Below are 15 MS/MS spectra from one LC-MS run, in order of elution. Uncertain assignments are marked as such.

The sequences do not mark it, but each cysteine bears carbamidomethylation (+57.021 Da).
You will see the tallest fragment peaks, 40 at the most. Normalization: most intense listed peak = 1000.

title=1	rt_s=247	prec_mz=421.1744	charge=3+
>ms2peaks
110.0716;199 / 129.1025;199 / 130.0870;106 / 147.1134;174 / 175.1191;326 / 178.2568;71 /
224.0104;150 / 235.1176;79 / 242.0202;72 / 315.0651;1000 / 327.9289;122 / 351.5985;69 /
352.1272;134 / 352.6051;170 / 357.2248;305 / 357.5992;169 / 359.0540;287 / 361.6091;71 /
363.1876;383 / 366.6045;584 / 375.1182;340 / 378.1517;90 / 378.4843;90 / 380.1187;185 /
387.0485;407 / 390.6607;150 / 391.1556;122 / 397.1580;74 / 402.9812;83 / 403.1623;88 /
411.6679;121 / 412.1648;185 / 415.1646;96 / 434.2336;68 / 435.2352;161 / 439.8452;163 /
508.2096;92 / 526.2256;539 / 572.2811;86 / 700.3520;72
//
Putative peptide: not identified

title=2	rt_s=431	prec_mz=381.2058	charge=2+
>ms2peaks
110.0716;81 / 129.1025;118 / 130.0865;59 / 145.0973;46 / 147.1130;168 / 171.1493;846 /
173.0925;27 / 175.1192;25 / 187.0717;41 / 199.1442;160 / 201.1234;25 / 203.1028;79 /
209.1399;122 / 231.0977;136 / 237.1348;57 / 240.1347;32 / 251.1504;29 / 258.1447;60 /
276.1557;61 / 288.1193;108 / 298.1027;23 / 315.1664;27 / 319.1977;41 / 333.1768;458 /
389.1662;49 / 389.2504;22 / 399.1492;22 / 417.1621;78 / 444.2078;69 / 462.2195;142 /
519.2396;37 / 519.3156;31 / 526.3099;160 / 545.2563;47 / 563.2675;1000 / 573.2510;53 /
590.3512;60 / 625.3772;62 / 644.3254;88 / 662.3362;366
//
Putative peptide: VVTEGEK
Conf.: 0.98
Formula: C32H56N8O13
Intensity explained: 81%
Peak assignments:
* 129.1025 = y1-H2O
* 130.0865 = y1-NH3
* 147.1130 = y1
* 171.1493 = a2
* 187.0717 = internal EG
* 199.1442 = b2
* 201.1234 = internal VT
* 203.1028 = internal TE-CO
* 231.0977 = internal TE
* 258.1447 = y2-H2O
* 276.1557 = y2
* 288.1193 = internal TEG
* 315.1664 = y3-H2O
* 333.1768 = y3
* 417.1621 = internal TEGE
* 444.2078 = y4-H2O
* 462.2195 = y4
* 545.2563 = y5-H2O
* 563.2675 = y5
* 644.3254 = y6-H2O
* 662.3362 = y6

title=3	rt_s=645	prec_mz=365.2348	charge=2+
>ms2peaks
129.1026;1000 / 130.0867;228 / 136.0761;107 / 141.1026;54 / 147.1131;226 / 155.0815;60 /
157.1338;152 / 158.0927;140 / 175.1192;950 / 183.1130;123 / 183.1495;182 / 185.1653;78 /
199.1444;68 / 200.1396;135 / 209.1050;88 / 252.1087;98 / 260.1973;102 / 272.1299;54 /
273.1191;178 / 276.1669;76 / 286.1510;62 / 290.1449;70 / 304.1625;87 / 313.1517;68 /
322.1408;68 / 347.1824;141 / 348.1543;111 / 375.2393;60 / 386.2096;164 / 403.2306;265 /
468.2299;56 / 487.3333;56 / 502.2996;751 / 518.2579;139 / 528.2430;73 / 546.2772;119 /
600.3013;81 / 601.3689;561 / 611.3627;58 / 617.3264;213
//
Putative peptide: KNGVALK
Conf.: 0.70
Not ruled out: none of these (prob. 0.30)
Peak assignments:
* 129.1026 = y1-H2O
* 130.0867 = y1-NH3
* 147.1131 = y1
* 260.1973 = y2
* 487.3333 = y5
* 601.3689 = y6

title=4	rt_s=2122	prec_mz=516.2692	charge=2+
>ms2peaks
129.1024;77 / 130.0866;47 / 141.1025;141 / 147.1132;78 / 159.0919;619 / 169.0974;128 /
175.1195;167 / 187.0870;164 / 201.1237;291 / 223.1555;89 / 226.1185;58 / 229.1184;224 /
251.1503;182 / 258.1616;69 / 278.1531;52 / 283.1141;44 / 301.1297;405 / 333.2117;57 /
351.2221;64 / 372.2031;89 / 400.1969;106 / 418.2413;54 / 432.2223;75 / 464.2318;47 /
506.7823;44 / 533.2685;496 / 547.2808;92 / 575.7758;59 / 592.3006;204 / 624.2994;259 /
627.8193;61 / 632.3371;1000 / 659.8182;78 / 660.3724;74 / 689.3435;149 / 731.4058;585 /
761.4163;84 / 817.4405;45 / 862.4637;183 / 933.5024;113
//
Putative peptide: GGWVVTQER
Conf.: 0.90
Formula: C45H70N14O14
Intensity explained: 56%
Peak assignments:
* 159.0919 = Imm-W
* 175.1195 = y1
* 201.1237 = internal VT
* 301.1297 = b3
* 372.2031 = a4
* 400.1969 = b4
* 432.2223 = y3
* 533.2685 = y4
* 632.3371 = y5
* 731.4058 = y6

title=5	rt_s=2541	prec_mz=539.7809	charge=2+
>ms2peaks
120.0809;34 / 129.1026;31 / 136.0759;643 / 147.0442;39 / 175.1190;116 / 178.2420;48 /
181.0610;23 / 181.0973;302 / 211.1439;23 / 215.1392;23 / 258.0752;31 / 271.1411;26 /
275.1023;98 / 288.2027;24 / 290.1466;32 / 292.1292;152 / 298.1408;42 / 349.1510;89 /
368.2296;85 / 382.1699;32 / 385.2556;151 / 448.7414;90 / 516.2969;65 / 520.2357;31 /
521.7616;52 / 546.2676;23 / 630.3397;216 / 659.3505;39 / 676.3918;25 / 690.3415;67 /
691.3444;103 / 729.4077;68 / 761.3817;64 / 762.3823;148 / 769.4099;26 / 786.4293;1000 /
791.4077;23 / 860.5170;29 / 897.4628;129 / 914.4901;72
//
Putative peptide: not identified
Part of the spectrum fits: YQGVNMPIR (2+, m/z 539.28): y1 175.1190, y2 288.2027, b2 292.1292, b3 349.1510, y3 385.2556, y4 516.2969, y5 630.3397, y6 729.4077, y7 786.4293, y8 914.4901

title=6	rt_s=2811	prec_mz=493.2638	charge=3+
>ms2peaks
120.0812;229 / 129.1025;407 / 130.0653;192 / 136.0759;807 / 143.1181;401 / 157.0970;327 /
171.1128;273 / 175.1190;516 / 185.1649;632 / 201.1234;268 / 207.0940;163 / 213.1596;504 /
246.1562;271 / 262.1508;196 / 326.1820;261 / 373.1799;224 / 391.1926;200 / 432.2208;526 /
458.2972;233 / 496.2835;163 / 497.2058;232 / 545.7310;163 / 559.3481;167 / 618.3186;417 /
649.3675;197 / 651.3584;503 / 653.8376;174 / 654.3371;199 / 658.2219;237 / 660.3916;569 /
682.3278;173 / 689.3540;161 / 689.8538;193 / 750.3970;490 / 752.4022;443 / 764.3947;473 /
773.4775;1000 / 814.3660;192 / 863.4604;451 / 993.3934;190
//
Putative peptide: VAADEKVDVEFVR picked at isotope +1
Conf.: 0.90
Formula: C65H105N17O22
Intensity explained: 29%
Peak assignments:
* 120.0812 = Imm-F
* 143.1181 = a2
* 171.1128 = b2
* 175.1190 = y1
* 496.2835 = y8 2+
* 618.3186 = y10 2+
* 649.3675 = y5
* 653.8376 = y11 2+
* 654.3371 = y11 2+ iso1
* 689.3540 = y12 2+
* 689.8538 = y12 2+ iso1
* 764.3947 = y6
* 863.4604 = y7
Likely also present: VLITTPTIK (2+, m/z 493.32): b2 213.1596, y4 458.2972, y5 559.3481, y6 660.3916, y7 773.4775

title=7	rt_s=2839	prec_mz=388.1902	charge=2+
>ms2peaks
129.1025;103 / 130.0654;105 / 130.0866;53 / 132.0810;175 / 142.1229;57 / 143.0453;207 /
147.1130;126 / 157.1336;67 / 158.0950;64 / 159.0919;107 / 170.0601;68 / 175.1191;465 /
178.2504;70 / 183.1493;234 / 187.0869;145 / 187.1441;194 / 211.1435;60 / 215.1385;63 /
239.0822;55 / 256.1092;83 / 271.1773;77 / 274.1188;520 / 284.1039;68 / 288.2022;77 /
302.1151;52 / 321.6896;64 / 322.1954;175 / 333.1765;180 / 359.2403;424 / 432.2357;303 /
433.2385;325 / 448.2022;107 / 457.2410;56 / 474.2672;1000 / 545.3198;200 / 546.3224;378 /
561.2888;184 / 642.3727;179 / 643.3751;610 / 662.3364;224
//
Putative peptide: (+42.01)-MAGDAIR
Conf.: 0.40
Not ruled out: none of these (prob. 0.60)
Peak assignments:
* 158.0950 = y1-NH3
* 175.1191 = y1
* 271.1773 = y2-NH3
* 274.1188 = a3
* 284.1039 = b3-H2O
* 288.2022 = y2
* 302.1151 = b3
* 359.2403 = y3
* 457.2410 = y4-NH3
* 474.2672 = y4

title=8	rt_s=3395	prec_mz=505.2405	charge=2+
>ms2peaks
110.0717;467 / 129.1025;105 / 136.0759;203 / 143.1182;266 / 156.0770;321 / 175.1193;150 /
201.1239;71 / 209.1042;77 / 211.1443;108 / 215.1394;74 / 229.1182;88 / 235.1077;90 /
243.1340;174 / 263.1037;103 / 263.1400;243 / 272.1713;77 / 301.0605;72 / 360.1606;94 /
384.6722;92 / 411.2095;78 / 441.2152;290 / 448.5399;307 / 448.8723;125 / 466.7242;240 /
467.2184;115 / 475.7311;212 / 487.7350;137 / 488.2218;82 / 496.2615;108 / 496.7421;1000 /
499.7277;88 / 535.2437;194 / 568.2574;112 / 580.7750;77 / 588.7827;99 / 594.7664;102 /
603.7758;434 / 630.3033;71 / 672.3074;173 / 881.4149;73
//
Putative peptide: no reliable match

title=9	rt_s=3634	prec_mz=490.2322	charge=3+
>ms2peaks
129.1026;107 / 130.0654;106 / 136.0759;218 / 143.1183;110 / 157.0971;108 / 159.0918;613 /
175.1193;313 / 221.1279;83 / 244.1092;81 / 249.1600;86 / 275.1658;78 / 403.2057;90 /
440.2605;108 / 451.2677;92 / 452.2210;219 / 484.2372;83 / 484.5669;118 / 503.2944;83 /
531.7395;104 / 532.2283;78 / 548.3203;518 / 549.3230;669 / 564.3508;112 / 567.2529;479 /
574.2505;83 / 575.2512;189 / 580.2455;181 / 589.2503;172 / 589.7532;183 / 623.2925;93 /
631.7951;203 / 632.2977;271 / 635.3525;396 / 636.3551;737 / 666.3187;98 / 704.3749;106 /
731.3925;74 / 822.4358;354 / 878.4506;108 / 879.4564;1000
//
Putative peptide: unidentified

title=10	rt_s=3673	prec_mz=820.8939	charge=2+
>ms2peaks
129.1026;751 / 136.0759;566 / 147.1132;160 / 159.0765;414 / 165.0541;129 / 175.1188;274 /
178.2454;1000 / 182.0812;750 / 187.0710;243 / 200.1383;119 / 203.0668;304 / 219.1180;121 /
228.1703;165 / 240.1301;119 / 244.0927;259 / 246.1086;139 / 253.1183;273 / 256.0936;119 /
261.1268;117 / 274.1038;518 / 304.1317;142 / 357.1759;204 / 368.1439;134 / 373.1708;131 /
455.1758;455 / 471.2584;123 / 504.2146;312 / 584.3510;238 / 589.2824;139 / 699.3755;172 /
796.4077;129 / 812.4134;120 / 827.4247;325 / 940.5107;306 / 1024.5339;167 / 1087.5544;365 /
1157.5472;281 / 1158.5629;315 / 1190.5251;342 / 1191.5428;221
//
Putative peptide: none found

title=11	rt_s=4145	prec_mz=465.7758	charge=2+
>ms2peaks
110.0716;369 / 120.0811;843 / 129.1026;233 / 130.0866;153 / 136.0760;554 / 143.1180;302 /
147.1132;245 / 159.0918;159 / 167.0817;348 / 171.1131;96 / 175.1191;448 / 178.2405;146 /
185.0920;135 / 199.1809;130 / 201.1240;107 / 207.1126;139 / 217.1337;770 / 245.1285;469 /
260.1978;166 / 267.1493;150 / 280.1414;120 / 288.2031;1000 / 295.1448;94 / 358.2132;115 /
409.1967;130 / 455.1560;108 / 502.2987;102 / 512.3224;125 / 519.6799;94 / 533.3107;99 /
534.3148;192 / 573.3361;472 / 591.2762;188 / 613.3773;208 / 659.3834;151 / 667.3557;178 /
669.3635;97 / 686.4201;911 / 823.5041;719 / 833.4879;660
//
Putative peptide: PFLAVDLR
Conf.: 0.90
Formula: C44H71N11O11
Intensity explained: 53%
Peak assignments:
* 120.0811 = Imm-F
* 143.1180 = internal AV-CO
* 171.1131 = internal AV
* 175.1191 = y1
* 217.1337 = a2
* 245.1285 = b2
* 288.2031 = y2
* 358.2132 = b3
* 502.2987 = y4
* 573.3361 = y5
* 686.4201 = y6
* 833.4879 = y7

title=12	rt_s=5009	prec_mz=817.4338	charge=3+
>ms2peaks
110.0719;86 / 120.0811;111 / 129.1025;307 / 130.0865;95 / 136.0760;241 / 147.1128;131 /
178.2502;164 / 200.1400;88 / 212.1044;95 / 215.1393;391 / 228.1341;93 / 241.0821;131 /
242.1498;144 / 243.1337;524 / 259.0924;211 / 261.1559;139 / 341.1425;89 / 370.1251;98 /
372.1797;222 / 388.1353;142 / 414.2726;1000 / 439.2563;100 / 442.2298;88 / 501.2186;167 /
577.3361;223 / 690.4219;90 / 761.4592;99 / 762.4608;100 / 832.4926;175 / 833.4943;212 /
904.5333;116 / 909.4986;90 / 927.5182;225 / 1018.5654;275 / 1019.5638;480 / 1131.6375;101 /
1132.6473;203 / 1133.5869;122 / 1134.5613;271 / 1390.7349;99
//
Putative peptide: unknown
Part of the spectrum fits: IEEELDAAALYPGLK (2+, m/z 816.43): y1 147.1128, b2 243.1337, b3 372.1797, y4 414.2726, b4 501.2186, y5 577.3361, y6 690.4219, y7 761.4592, y8 832.4926, y11 1131.6375

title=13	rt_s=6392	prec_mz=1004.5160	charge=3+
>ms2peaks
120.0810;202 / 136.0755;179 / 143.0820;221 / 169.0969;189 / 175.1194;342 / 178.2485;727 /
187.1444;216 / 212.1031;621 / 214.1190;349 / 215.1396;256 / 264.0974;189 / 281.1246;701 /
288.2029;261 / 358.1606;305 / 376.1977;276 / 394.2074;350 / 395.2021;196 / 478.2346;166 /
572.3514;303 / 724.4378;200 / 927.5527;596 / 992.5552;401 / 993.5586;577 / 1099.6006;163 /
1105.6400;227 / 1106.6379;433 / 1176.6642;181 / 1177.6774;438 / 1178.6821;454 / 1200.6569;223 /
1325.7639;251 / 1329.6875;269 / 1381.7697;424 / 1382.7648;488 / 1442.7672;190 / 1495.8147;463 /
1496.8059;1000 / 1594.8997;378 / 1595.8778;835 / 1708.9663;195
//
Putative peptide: AAAIDELVDSGVLEDALETGDPLEAELKK
Conf.: 0.90
Formula: C130H215N31O50
Intensity explained: 26%
Peak assignments:
* 143.0820 = b2
* 214.1190 = b3
* 358.1606 = internal IDE
* 927.5527 = y8
* 1099.6006 = y10
* 1200.6569 = y11
* 1329.6875 = y12
* 1442.7672 = y13
* 1495.8147 = y14-H2O
* 1496.8059 = y14-NH3

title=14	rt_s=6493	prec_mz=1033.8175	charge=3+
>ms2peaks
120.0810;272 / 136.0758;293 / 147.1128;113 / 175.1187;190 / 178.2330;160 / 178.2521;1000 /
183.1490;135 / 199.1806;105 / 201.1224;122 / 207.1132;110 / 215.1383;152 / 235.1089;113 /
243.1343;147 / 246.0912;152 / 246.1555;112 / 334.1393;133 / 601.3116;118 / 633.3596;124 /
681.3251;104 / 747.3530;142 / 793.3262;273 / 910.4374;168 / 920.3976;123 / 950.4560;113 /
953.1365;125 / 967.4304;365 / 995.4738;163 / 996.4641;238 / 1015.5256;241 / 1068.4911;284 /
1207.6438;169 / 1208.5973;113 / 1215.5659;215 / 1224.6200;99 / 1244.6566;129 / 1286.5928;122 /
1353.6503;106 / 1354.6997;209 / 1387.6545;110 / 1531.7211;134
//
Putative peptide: AYDFALAFAGALEDISGTAFTGYDQLEDK
Conf.: 0.90
Formula: C141H203N31O48
Intensity explained: 34%
Peak assignments:
* 120.0810 = Imm-F
* 136.0758 = Imm-Y
* 147.1128 = y1
* 207.1132 = a2
* 235.1089 = b2
* 334.1393 = internal DFA
* 681.3251 = b6
* 747.3530 = y6
* 967.4304 = y8
* 1068.4911 = y9
* 1215.5659 = y10
* 1286.5928 = y11
* 1387.6545 = y12
* 1531.7211 = y14

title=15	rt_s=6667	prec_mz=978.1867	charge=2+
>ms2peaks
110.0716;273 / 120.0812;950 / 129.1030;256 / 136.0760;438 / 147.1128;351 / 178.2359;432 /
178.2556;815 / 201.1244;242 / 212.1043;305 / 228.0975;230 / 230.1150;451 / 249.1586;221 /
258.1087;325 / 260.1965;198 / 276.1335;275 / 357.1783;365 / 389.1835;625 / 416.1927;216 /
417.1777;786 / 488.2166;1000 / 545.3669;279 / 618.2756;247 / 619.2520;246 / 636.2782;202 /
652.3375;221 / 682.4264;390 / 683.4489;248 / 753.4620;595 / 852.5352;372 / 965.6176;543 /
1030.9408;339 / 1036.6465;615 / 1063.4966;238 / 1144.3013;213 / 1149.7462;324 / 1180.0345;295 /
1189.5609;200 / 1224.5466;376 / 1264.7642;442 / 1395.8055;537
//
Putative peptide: none found

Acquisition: The sample was prepared from Moorella thermoacetica ATCC 39073. Recorded for this sample: strain: ATCC 39073. Enzymatic digestion was performed using trypsin. How were the spectra acquired? On Orbitrap Fusion Lumos, using HCD.